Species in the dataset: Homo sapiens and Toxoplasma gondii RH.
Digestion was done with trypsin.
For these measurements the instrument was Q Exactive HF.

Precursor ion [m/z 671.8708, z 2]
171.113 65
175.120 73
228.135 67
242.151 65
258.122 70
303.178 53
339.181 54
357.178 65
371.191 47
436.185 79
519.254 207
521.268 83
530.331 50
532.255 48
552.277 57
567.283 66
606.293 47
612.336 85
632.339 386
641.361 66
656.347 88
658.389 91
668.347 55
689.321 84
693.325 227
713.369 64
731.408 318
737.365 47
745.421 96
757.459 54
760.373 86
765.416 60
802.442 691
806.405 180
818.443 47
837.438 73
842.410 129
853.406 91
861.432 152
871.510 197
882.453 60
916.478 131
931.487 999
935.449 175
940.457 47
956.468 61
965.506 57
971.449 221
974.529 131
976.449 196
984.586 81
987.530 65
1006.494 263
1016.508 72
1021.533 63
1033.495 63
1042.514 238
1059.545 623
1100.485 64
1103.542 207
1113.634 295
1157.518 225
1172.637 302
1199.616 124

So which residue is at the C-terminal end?
Residue: arginine (R).

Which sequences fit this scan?
AVLQEAVLSEQR
Probability correct: 0.99

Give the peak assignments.
175.12 -> y1, 303.18 -> y2, 519.25 -> y4, 632.34 -> y5, 731.41 -> y6, 802.44 -> y7, 931.49 -> y8, 1059.55 -> y9, 1172.64 -> y10, 171.11 -> b2, 612.34 -> b6, 1042.51 -> y9-NH3, 521.27 -> y9-H2O 2+, 371.19 -> internal LQE
Apparently also in the isolation window: GLAPAEISAVC(cam)EK, charge 2, m/z 672.85; its peaks: 242.15 -> b3, 436.19 -> y3, 606.29 -> y5, 693.33 -> y6, 806.41 -> y7, 935.45 -> y8, 1006.49 -> y9, 1103.54 -> y10